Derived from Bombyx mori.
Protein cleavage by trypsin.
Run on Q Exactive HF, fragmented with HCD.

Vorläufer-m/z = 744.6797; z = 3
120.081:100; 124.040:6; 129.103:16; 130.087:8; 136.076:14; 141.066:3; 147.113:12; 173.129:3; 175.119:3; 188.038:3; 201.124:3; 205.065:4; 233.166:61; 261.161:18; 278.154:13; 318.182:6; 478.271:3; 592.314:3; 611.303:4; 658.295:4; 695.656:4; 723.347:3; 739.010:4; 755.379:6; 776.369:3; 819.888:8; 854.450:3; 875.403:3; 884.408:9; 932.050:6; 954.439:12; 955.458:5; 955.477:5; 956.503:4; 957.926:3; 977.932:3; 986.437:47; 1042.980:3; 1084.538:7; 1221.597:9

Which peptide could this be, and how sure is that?
FLGM[Oxidation]ESC[Carbamidomethyl]GIHETVYNSIMK
How sure: very strong
Lower-ranked matches: none close

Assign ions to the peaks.
Imm-F 120.081
y1-H2O 129.103
y1-NH3 130.087
Imm-Y 136.076
y1 147.113
TV-CO internal 173.129
TV internal 201.124
GM[Oxidation] internal 205.065
a2 233.166
b2 261.161
y2 278.154
b3 318.182
y4 478.271
y5 592.314
y10²⁺ 611.303
y18³⁺ 695.656
parent-CH4SO³⁺ 723.347
parent-NH3³⁺ 739.010
y6 755.379
y13²⁺ 776.369
y14²⁺ 819.888
y7 854.450
y15-H2O²⁺ 875.403
y15²⁺ 884.408
y17-CH4SO²⁺ 954.439
y16²⁺ 957.926
b17²⁺ 977.932
y17²⁺ 986.437
y18²⁺ 1042.980
y9 1084.538
y10 1221.597